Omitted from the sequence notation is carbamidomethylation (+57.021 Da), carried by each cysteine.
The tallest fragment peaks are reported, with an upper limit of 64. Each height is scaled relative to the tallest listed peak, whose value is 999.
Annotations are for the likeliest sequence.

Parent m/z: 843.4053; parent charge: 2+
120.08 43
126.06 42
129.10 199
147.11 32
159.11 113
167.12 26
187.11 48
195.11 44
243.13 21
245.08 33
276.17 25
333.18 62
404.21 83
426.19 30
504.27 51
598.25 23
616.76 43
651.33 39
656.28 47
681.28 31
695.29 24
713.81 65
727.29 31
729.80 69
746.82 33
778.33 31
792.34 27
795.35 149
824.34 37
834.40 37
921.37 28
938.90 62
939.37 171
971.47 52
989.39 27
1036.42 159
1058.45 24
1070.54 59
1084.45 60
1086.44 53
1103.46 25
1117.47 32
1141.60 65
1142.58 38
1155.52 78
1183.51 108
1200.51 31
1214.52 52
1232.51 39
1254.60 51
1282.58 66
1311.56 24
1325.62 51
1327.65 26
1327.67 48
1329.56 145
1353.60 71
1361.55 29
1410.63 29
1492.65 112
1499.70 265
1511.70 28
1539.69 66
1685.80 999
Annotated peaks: {"y1 +K": 147.11, "y3 +GE": 333.18, "y4 +A": 404.21, "y9": 971.47, "y10 +V": 1070.54, "y11 +A": 1141.60, "y13 +GE": 1327.65, "y15 +GD": 1499.70, "b2 +SV": 187.11, "b11": 1084.45, "b12 +V": 1183.51, "b13 +V": 1282.58, "b15 +AG": 1410.63, "b16 +E": 1539.69, "y1-H2O": 129.10, "b7-H2O": 598.25, "a2": 159.11, "a13": 1254.60, "a16": 1511.70, "precursor-H2O 2+": 834.40, "precursor": 1685.80, "Imm-F": 120.08}
Ranking:
#1 SVGDGEAVEFAVVAGEK + a sodium ion in place of a proton (+21.982 Da) (site open) (prob. 0.90)
Measured neutral mass: 1684.796 Da

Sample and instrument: Organisms in this study: Spodoptera frugiperda and Trichoplusia ni. Experimental condition: strain: High Five; material: cells; extract: tryptic peptides, high pH reversed-phase prefractionated; method: MaxQuant Andromeda peak list, HCD FTMS. Enzyme used for proteolysis: trypsin. Fragment peaks have been charge-reduced to 1+ wherever their charge could be determined.